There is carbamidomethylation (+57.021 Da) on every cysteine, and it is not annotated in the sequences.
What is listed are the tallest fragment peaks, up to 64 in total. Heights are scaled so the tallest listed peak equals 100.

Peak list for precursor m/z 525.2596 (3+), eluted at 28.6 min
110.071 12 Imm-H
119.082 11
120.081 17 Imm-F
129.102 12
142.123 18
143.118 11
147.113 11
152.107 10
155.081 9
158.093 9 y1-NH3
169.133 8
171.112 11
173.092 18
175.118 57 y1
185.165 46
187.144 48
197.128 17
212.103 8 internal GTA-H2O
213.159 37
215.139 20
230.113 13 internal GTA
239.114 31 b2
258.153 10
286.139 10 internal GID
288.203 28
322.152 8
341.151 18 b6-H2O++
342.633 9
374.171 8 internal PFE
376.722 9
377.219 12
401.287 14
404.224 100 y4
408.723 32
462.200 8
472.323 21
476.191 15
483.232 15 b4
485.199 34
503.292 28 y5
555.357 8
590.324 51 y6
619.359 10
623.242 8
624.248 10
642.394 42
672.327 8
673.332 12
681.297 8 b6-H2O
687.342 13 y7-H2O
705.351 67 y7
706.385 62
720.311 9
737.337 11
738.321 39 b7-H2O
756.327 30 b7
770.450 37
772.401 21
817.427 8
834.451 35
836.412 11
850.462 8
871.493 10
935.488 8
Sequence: HTPFESGIDSVGTAR
Posterior probability: 0.99
PTMs: none
Elemental formula: C67H104N20O24
Calculated monoisotopic mass: 1572.7532 Da
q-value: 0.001

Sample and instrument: Proteolytic enzyme: trypsin. Recorded with HCD fragmentation (instrument: Q Exactive).